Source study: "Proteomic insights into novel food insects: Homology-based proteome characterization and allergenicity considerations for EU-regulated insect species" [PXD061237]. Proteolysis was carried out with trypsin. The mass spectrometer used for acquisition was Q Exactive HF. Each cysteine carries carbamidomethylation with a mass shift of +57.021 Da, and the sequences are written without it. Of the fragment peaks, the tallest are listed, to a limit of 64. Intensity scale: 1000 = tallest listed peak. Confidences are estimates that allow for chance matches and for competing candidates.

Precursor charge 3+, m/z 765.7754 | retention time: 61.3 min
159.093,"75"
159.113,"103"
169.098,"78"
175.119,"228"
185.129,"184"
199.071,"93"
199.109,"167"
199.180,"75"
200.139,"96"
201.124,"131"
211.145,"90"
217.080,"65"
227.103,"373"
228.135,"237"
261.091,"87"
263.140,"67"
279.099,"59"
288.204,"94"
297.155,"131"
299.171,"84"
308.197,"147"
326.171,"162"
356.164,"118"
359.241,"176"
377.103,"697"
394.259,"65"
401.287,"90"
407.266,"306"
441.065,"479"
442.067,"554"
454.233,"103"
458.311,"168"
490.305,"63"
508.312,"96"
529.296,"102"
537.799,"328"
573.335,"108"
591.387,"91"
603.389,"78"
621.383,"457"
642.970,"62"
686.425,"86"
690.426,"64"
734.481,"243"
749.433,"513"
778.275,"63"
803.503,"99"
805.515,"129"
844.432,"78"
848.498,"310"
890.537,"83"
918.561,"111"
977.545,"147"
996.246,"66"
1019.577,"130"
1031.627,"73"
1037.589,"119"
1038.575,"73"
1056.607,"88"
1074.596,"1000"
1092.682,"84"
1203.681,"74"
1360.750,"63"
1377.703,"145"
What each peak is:
  175.119 y1
  185.129 b2
  288.204 y2
  308.197 int PPL
  326.171 int PEV
  359.241 y3
  407.266 int PPLV
  454.233 int PEVQ
  458.311 y4
  508.312 int PPLVT
  529.296 y9-NH3²⁺
  537.799 y9²⁺
  591.387 b6
  749.433 y6
  805.515 b8
  848.498 y7
  977.545 y8
  1074.596 y9
  1092.682 b11
  1377.703 y12
Best hit: LAPPLVTLLSSEPEVQYVALR
Posterior probability: 99%
Could also be: -
Elemental formula: C106H175N25O31 | Monoisotopic mass: 2294.2886 Da | Error: +6.9 ppm | Matched intensity: 42% | Bonds covered: 13 of 20 | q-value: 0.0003 | Residues whose order the peaks leave open: L1-A2, P3-V6, T7-L8, Q16-Y17